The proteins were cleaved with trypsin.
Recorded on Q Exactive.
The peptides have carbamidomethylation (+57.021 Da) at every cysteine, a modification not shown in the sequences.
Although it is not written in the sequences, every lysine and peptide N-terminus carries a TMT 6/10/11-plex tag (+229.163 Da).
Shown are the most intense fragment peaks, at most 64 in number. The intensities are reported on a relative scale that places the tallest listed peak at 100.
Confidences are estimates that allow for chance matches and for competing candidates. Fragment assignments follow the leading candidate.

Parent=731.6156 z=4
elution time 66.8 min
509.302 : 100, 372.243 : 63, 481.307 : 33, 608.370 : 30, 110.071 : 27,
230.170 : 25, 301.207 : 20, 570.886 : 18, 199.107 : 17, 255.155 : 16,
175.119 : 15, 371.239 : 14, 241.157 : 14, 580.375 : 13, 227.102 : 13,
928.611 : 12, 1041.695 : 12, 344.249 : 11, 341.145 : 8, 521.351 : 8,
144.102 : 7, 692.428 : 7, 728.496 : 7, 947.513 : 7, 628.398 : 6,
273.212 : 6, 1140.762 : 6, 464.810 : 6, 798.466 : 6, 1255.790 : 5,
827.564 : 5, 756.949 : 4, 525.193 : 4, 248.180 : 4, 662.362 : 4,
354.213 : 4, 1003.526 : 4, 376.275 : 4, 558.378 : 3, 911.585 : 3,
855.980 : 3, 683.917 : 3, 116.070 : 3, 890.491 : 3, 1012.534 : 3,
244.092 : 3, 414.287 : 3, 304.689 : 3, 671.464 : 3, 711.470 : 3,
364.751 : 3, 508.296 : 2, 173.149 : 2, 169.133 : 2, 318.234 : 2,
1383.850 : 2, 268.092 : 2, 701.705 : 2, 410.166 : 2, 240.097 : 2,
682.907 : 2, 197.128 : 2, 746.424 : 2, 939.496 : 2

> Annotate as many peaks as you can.
175.119 is y1 +R, 371.239 is y3 +PV, 728.496 is y4 +K, 364.751 is y4++, 827.564 is y5 +V, 414.287 is y5++, 928.611 is y6 +T, 464.810 is y6++, 1041.695 is y7 +L, 521.351 is y7++, 1140.762 is y8 +V, 570.886 is y8++, 1255.790 is y9 +D, 628.398 is y9++, 1383.850 is y10 +Q, 692.428 is y10++, 756.949 is y11++ +E, 301.207 is b1 +A, 372.243 is b2 +A, 509.302 is b3 +H, 255.155 is b3++, 608.370 is b4 +V, 304.689 is b4++, 354.213 is y3-NH3, 711.470 is y4-NH3, 911.585 is y6-NH3, 683.917 is y10-NH3++, 798.466 is y12-H3PO4++, 855.980 is y13-H3PO4++, 273.212 is a1, 344.249 is a2, 481.307 is a3, 580.375 is a4, 169.133 is VP-CO internal, 197.128 is VP internal, 199.107 is PE-CO internal, 227.102 is PE internal, 244.092 is EN internal, 341.145 is PEN internal, 558.378 is TVK internal, 671.464 is LTVK internal, 110.071 is imm(H), 230.170 is whole tag

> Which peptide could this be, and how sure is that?
#1 AAHVPENS[Phospho]DT[Phospho]EQDVLTVKPVR | 99%

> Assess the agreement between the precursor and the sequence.
The deviation from the calculated m/z of 731.6147 is +1.3 ppm.

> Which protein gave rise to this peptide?
Zinc finger protein 106 (ZNF106, Q9H2Y7), residues 1363 to 1383.